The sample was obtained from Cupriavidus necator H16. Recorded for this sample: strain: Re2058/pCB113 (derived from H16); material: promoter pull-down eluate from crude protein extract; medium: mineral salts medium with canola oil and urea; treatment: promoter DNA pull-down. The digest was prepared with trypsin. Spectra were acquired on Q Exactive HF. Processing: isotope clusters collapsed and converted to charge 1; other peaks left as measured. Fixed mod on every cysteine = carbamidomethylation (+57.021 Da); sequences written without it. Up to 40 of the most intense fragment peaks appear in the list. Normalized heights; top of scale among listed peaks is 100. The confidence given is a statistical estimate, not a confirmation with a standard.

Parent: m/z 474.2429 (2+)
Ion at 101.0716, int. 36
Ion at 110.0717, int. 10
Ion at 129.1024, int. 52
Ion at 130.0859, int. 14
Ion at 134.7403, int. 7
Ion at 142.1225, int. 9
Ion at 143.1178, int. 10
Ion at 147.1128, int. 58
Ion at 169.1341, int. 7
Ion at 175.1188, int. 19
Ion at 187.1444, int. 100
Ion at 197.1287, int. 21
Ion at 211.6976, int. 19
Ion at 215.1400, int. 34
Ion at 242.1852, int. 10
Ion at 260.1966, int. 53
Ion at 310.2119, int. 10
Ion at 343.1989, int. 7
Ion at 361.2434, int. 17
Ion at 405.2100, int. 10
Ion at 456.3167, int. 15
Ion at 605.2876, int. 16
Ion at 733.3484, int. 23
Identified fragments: 175.1188 [y1] | 405.2100 [y3] | 605.2876 [y5] | 733.3484 [y6] | 215.1400 [b2] | 343.1989 [b3] | 197.1287 [b2-H2O] | 187.1444 [a2] | 101.0716 [imm(Q)]
ID: TLQAETER (95%)
Modifications: none
Theoretical neutral mass: 946.4720 Da
Error: -0.8 ppm
Matched intensity: 48%
Backbone bonds with an ion: 4 of 7
Species: Cupriavidus necator
Order not fixed by the main ion series: T1-L2, A4-E5, T6-E7